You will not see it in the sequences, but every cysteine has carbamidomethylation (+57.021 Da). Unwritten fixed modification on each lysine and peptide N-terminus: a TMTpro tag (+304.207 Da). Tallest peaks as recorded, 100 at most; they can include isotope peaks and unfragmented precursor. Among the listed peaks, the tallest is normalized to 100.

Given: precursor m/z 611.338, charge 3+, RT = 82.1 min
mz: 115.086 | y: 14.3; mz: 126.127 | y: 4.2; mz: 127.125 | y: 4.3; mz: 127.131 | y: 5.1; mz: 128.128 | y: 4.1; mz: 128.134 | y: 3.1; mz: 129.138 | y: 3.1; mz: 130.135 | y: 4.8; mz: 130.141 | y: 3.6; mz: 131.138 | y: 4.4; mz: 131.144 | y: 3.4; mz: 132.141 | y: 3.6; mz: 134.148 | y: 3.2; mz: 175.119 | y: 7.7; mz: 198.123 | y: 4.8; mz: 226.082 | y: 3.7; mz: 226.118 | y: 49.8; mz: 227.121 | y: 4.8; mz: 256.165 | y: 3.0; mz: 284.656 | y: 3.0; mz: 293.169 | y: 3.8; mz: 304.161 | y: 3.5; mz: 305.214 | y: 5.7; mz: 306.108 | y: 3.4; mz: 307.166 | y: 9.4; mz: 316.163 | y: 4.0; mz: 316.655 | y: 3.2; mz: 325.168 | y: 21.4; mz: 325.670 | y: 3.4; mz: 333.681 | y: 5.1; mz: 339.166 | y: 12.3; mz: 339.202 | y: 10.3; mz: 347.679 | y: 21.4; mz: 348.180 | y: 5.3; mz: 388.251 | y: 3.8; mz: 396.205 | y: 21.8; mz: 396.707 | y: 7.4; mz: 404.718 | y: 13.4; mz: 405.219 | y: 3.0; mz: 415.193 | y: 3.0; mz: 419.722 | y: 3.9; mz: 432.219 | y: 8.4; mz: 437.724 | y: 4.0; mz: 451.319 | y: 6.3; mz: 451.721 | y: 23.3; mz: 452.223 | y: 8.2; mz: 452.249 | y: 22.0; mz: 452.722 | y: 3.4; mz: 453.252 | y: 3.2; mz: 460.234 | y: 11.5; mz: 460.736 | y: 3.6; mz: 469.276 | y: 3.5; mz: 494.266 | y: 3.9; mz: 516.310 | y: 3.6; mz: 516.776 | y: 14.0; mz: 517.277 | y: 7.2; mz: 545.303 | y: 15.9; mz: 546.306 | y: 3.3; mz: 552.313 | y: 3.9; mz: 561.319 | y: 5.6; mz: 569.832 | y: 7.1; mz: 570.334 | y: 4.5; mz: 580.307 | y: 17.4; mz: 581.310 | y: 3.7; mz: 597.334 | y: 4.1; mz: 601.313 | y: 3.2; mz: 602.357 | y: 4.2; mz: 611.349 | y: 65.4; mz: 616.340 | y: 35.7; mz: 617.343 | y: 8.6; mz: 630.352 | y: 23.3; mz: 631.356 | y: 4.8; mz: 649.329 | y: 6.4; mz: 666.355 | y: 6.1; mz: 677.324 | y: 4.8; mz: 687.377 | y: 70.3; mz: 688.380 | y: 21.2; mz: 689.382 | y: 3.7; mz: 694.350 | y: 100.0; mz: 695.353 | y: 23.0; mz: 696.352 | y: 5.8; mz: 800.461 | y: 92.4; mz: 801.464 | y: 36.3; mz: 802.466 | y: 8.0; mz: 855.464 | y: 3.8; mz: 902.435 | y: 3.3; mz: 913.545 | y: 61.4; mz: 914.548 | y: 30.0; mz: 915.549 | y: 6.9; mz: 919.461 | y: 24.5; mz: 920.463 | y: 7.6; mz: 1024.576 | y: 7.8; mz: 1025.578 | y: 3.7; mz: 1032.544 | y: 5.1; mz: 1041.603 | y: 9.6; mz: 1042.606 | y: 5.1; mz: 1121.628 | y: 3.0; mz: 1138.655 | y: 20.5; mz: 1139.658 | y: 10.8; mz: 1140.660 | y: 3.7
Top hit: M[Oxidation]QNPQILAALQER, very strong, 99%
Molecular formula: C72[13C]7H135N21[15N]2O24S | Share of listed intensity explained: 72% | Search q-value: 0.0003 | Species: Homo sapiens | Observed mass: 1830.992 Da | Stretches of unproven order: none
Fragment annotation: 126.127 reporter ion; 127.125 reporter ion; 127.131 reporter ion; 128.128 reporter ion; 128.134 reporter ion; 129.138 reporter ion; 130.135 reporter ion; 130.141 reporter ion; 131.138 reporter ion; 131.144 reporter ion; 132.141 reporter ion; 134.148 reporter ion; 175.119 y1; 198.123 int. PQ-CO; 226.118 int. PQ; 227.121 int. PQ M+1; 256.165 int. LAA; 304.161 y2; 305.214 whole tag; 339.202 int. PQI; 415.193 y3-NH3; 432.219 y3; 452.249 b1; 453.252 b1 M+1; 516.310 b2-CH4SO; 545.303 y4; 546.306 y4 M+1; 552.313 a2; 561.319 y10-NH3^2; 569.832 y10^2; 570.334 y10^2 M+1; 580.307 b2; 581.310 b2 M+1; 616.340 y5; 617.343 y5 M+1; 630.352 b3-CH4SO; 631.356 b3-CH4SO M+1; 666.355 a3; 677.324 b3-NH3; 687.377 y6; 688.380 y6 M+1; 689.382 y6 M+2; 694.350 b3; 695.353 b3 M+1; 696.352 b3 M+2; 800.461 y7; 801.464 y7 M+1; 802.466 y7 M+2; 855.464 b5-CH4SO; 902.435 b5-NH3; 913.545 y8; 914.548 y8 M+1; 915.549 y8 M+2; 919.461 b5; 920.463 b5 M+1; 1024.576 y9-NH3; 1025.578 y9-NH3 M+1; 1032.544 b6; 1041.603 y9; 1042.606 y9 M+1; 1121.628 y10-NH3; 1138.655 y10; 1139.658 y10 M+1; 1140.660 y10 M+2

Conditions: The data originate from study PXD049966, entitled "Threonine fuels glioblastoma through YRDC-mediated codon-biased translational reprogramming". The material is from Homo sapiens. The study asks how threonine and the tRNA t6A-modifying enzyme YRDC support elevated translation in glioblastoma stem cells. Proteomes of patient-derived glioblastoma stem cells grown in control or threonine-altered medium were compared using multiplexed TMTpro labelling. Sample details: strain: GSC456; material: glioblastoma stem cells; health: glioblastoma; fraction: 04. Digest: trypsin. Mass spectrometer Orbitrap Fusion Lumos, fragmentation HCD.